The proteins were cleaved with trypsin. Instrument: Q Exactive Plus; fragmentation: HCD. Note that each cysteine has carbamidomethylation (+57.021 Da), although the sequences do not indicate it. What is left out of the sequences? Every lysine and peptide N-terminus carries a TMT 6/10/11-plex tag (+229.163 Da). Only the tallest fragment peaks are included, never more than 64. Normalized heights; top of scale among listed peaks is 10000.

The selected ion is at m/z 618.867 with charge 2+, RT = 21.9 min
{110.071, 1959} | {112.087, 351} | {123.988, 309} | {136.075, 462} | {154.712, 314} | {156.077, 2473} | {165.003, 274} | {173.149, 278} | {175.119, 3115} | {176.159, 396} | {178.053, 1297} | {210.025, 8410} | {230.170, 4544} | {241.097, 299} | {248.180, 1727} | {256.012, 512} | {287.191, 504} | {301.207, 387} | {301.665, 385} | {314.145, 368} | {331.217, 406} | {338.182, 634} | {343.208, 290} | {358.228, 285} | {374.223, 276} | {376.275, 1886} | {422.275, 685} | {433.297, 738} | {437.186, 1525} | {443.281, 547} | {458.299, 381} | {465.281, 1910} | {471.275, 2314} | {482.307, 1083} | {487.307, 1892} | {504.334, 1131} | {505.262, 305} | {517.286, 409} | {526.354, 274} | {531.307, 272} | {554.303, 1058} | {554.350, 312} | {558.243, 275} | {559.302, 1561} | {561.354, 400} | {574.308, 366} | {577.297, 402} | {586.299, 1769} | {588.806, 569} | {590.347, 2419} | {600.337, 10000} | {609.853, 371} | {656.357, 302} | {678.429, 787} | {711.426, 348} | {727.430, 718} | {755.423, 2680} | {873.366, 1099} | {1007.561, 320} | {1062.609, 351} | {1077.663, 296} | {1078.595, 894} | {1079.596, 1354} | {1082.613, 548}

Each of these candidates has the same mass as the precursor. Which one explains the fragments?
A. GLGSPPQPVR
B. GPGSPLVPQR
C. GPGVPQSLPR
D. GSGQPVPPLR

Candidate D.

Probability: 0.99
What each peak is: immonium R-17 112.087; y1 175.119; cleaved tag 230.170; b1 287.191; b2 374.223; y4-17 465.281; y4 482.307; a4 531.307; b4 559.302; b5 656.357; y6 678.429; a6 727.430; b6 755.423; b9 1062.609